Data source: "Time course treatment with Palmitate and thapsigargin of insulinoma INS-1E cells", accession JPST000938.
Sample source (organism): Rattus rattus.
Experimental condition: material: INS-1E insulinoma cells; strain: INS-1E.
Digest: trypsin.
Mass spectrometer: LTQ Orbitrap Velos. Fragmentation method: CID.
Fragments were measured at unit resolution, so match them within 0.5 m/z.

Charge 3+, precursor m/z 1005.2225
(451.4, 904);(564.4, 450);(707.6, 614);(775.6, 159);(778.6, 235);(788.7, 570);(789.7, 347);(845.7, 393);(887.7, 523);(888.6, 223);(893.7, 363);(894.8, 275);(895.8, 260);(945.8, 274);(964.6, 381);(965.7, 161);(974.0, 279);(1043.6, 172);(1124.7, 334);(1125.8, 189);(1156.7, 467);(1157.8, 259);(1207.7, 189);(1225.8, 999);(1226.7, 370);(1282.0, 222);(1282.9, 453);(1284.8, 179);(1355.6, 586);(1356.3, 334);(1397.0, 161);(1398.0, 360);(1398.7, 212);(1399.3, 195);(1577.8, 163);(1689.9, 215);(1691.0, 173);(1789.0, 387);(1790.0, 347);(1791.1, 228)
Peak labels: 451.4 (y(1) +K[iTRAQ8plex]); 564.4 (y(2) +I); 778.6 (y(4) +DV); 893.7 (y(5) +D); 964.6 (y(6) +A); 1124.7 (y(7) +C[Carbamidomethyl]); 1225.8 (y(8) +T); 887.7 (b(5)); 1043.6 (b(7) +VG); 1156.7 (b(8) +L); 1284.8 (b(9) +Q); 707.6 (b(10)^2 +E); 1689.9 (b(12) +YL); 845.7 (b(12)^2); 1789.0 (b(13) +V); 945.8 (b(14)^2 +T); 1207.7 (y(8)-H2O); 888.6 (b(5)+i); 965.7 (y(6)+i); 1125.8 (y(7)+i); 1157.8 (b(8)+i); 1226.7 (y(8)+i); 1691.0 (b(12)+i); 1790.0 (b(13)+i)
Putative peptide: [iTRAQ8plex]-QQVQVVGLQEYLVTC[Carbamidomethyl]ADDVIK[iTRAQ8plex]
Match probability: 0.99
Formula: C119[13C]14H221N33[15N]2O41S | Error: +1.4 ppm | Cleavages seen: 13 of 20 | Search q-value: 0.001 | Protein: Kinesin-like protein KIF2C (Kif2c, Q62909) | Neutral mass: 3012.646 Da